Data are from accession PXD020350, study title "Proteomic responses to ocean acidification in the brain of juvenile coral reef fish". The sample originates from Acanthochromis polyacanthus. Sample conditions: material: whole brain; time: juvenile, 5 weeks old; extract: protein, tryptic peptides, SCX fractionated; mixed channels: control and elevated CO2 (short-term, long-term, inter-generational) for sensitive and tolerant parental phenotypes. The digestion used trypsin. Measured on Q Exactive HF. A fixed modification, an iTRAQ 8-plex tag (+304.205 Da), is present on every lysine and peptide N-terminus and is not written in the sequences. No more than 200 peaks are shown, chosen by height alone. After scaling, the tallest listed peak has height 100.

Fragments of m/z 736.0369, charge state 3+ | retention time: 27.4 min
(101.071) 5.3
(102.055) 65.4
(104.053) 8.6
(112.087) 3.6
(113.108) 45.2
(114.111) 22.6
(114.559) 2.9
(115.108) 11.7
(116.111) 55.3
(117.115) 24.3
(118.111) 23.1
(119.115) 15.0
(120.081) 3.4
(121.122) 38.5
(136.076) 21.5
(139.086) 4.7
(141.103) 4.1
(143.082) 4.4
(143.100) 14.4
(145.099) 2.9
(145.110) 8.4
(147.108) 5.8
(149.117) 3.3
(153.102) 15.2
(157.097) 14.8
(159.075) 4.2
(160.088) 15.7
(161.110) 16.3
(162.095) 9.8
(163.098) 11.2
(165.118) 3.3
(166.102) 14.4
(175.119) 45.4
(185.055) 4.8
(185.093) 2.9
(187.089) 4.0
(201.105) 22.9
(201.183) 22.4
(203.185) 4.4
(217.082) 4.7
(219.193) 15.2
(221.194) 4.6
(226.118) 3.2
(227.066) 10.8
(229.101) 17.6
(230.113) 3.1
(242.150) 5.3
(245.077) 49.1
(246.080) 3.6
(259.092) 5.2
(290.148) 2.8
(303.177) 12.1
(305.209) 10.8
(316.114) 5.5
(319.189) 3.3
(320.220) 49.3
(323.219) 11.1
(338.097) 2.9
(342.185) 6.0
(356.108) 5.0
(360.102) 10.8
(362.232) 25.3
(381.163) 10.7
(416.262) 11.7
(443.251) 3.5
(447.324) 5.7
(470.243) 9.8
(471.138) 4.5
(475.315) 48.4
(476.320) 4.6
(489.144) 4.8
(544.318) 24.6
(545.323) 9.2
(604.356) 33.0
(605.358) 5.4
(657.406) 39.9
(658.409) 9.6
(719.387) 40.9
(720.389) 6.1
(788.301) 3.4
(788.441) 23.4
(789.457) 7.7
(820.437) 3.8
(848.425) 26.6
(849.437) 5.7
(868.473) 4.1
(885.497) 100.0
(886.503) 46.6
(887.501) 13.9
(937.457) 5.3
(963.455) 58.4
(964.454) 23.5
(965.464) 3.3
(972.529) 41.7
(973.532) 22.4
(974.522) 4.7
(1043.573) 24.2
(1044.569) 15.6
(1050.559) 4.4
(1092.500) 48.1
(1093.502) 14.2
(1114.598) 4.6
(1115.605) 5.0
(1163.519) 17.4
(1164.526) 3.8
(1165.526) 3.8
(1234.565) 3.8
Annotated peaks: 175.119 = y_1, 303.177 = y_2, 416.262 = y_3, 544.318 = y_4, 657.406 = y_5, 788.441 = y_6, 885.497 = y_7, 443.251 = y_7^2, 972.529 = y_8, 1043.573 = y_9, 1114.598 = y_10, 362.232 = b_1, 475.315 = b_2, 604.356 = b_3, 719.387 = b_4, 848.425 = b_5, 963.455 = b_6, 1092.500 = b_7, 1163.519 = b_8, 1234.565 = b_9, 868.473 = y_7-NH3, 447.324 = a_2, 820.437 = a_5, 143.082 = int. AA, 157.097 = int. SP-CO, 159.075 = int. AS, 185.093 = int. SP, 201.105 = int. PM-CO, 217.082 = int. ED-CO, 227.066 = int. ED-H2O, 229.101 = int. PM, 230.113 = int. AAS, 242.150 = int. LQ, 245.077 = int. ED, 316.114 = int. DEA, 342.185 = int. PML, 360.102 = int. DED, 470.243 = int. PMLQ, 489.144 = int. EDED, 101.071 = imm. Q, 102.055 = imm. E, 104.053 = imm. M, 112.087 = imm. R-NH3, 305.209 = whole tag, 113.108 = tag reporter, 114.111 = tag reporter, 115.108 = tag reporter, 116.111 = tag reporter, 117.115 = tag reporter, 118.111 = tag reporter, 119.115 = tag reporter, 121.122 = tag reporter, 246.080 = int. ED isotope, 476.320 = b_2 isotope, 545.323 = y_4 isotope, 605.358 = b_3 isotope, 658.409 = y_5 isotope, 720.389 = b_4 isotope, 886.503 = y_7 isotope, 887.501 = y_7 2nd isotope, 964.454 = b_6 isotope, 965.464 = b_6 2nd isotope, 973.532 = y_8 isotope, 1044.569 = y_9 isotope, 1093.502 = b_7 isotope, 1115.605 = y_10 isotope, 1164.526 = b_8 isotope, 1165.526 = b_8 2nd isotope
Proposed peptide: GIEDEDEAASPMLQIQR
Confidence: 0.99
Other possibilities: n/a
PTMs: only the fixed ones | Chemical formula: C85[13C]7H152N25[15N]O34S | Error: -0.1 ppm | Explained intensity: 80% | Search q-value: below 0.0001 | Protein match: Cytoplasmic dynein 1 heavy chain 1 (A0A3Q1GM75) | Location: 2391-2407 | Precursor neutral mass: 2205.089 Da